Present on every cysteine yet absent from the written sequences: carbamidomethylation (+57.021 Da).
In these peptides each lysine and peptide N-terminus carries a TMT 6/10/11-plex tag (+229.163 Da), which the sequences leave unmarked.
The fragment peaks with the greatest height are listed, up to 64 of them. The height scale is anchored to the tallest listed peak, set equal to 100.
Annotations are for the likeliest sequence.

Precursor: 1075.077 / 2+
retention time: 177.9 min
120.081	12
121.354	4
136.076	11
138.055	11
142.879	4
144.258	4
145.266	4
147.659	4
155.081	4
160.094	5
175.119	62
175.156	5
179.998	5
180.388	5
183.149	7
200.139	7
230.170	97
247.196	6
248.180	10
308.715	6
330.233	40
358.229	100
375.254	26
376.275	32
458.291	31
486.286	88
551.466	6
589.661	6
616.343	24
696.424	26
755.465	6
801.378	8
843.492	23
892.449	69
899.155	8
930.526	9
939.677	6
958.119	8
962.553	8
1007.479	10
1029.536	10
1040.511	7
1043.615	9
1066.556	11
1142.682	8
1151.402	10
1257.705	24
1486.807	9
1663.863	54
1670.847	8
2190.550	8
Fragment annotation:
175.12 y1
616.34 y5
892.45 y7
1007.48 y8
1663.86 y14
358.23 b1
486.29 b2
696.42 b4
843.49 b5
930.53 b6
1043.62 b7
1142.68 b8
1257.71 b9
330.23 a1
458.29 a2
1066.56 precursor-NH3²⁺
120.08 imm F
230.17 whole tag
Proposed sequence: QQPLFSLVDFEQVVDR
Posterior probability: 0.99
Close rivals: none in contention
Chemical formula: C95[13C]4H154N23[15N]O29
Calculated monoisotopic mass: 2148.1418 Da
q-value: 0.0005
Protein's organism: Homo sapiens
Neutral mass: 2148.139 Da
Order not fixed by the main ion series: P3-L4, F10-E11, Q12-D15

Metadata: In terms of species, the sample is from Homo sapiens. Sample details: material: lung tissue; clinical group: never-smoker lung adenocarcinoma without EGFR or ALK alteration; extract: tryptic peptides, high-pH reversed-phase fraction, global proteome; fraction: 21. The protease here was trypsin. The mass spectrometer used was Q Exactive, with HCD as the fragmentation method.